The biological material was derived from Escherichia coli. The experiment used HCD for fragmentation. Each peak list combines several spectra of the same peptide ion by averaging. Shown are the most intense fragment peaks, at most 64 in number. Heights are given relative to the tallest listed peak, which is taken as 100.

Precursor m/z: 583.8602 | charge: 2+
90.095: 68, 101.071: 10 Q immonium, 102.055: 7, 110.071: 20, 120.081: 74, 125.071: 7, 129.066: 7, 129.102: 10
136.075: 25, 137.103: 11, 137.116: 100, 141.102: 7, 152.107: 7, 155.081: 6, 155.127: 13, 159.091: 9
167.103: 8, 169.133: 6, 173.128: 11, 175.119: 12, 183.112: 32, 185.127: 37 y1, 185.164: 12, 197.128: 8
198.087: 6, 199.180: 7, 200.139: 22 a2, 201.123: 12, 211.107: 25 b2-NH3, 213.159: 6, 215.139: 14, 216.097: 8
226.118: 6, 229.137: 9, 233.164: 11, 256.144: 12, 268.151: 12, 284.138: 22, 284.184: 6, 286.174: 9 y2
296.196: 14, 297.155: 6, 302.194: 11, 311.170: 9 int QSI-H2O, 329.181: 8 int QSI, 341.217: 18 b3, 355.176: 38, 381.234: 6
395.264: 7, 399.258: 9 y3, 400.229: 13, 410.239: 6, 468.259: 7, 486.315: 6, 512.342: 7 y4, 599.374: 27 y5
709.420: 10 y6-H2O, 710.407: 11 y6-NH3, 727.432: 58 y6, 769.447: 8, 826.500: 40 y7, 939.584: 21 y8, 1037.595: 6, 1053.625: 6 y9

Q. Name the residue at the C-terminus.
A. Arginine (R)

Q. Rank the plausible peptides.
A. LNLVQSIITR(+10) (99%)

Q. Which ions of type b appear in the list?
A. b3.

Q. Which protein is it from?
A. Hydrogenase-1 large chain (hyaB, P0ACD8), residues 257 to 266.

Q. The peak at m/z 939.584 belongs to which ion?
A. Identity of m/z 939.584: y8 - the last 8 residues (LVQSIITR), charge 1+.

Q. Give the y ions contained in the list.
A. y1, y2, y3, y4, y5, y6, y7, y8 and y9.